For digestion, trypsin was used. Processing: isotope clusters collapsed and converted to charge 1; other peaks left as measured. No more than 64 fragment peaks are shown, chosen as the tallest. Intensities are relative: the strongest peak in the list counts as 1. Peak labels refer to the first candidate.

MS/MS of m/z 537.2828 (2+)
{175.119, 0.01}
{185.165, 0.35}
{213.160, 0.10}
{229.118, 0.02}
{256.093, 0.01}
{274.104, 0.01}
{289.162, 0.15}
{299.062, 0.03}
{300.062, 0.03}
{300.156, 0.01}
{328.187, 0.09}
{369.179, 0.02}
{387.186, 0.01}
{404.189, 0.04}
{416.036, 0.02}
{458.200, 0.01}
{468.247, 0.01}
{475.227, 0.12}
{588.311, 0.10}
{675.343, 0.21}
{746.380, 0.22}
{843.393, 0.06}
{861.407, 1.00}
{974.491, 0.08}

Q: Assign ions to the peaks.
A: 175.119 (y1); 185.165 (a2); 213.160 (b2); 229.118 (internal ID); 256.093 (internal DAS-H2O); 274.104 (internal DAS); 289.162 (y3); 300.156 (internal IDA); 328.187 (b3); 387.186 (internal IDAS); 404.189 (y4); 458.200 (y5-NH3); 468.247 (b5-H2O); 475.227 (y5); 588.311 (y6); 675.343 (y7); 746.380 (y8); 843.393 (y9-H2O); 861.407 (y9); 974.491 (y10)

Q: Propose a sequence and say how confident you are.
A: VIDASLADGGR, 0.99

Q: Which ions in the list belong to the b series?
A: b2 and b3.

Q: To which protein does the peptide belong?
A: Protein-lysine N-methyltransferase LOC113504911 (LOC113504911, A0A7E5WR27, Trichoplusia ni), residues 69 to 79.

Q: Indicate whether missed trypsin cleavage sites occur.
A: Zero.